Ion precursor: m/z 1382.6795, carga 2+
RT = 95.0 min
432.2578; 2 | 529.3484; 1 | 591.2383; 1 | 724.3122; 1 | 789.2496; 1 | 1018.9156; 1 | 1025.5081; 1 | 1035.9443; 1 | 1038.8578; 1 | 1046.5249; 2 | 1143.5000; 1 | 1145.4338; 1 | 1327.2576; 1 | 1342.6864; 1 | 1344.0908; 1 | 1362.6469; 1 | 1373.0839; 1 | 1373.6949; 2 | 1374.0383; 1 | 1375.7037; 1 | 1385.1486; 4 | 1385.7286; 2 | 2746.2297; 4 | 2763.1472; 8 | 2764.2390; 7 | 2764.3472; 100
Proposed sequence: LPC[+57.0215]SYTSSAPASAVVVQWLIEDSGAR [uncertain]
Matched peaks:
y9	1046.5249
p-H2O++	1373.6949
p	2764.3472

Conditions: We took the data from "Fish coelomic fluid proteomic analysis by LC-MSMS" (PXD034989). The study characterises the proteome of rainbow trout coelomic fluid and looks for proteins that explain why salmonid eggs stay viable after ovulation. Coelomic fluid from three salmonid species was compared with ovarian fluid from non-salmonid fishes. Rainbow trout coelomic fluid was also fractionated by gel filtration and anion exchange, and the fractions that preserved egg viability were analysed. Enzyme used for proteolysis: trypsin. Acquisition was done on timsTOF Pro.